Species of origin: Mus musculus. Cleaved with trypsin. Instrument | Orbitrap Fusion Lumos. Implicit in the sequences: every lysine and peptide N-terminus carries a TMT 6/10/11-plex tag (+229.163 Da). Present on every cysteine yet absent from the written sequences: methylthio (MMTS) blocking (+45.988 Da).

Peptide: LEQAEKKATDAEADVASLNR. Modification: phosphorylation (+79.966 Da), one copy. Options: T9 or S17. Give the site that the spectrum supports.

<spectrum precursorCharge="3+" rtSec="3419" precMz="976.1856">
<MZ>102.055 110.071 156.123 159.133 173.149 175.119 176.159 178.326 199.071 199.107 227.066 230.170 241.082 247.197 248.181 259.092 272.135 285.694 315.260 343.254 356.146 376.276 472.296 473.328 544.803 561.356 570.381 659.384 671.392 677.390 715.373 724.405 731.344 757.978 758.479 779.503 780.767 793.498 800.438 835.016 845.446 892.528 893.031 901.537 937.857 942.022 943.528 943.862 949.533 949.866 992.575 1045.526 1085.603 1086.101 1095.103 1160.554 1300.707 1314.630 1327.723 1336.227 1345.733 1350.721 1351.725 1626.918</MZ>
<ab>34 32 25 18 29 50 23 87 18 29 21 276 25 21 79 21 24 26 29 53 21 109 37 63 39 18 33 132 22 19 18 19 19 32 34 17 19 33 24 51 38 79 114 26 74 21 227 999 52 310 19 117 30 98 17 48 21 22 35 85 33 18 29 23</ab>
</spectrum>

LEQAEKKAT[Phospho]DAEADVASLNR, modified at T9. y6 at 659.384, y10 at 1045.526 and y11 at 1160.554: consistent with T9, not with S17.

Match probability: 99%
Annotation: 102.055 = imm E; 175.119 = y1; 230.170 = tag ion; 272.135 = y2-NH3; 315.260 = a1; 343.254 = b1; 472.296 = b2; 659.384 = y6; 671.392 = b4; 757.978 = b7++; 758.479 = b7++ M+1; 793.498 = b8++; 800.438 = b5; 835.016 = b9-H3PO4++; 845.446 = y8; 892.528 = b10-H3PO4++; 893.031 = b10-H3PO4++ M+1; 943.528 = precursor-H3PO4+++; 992.575 = b12-H3PO4++; 1045.526 = y10; 1085.603 = b14-H3PO4++; 1160.554 = y11; 1314.630 = y13-H3PO4; 1327.723 = b19-H3PO4++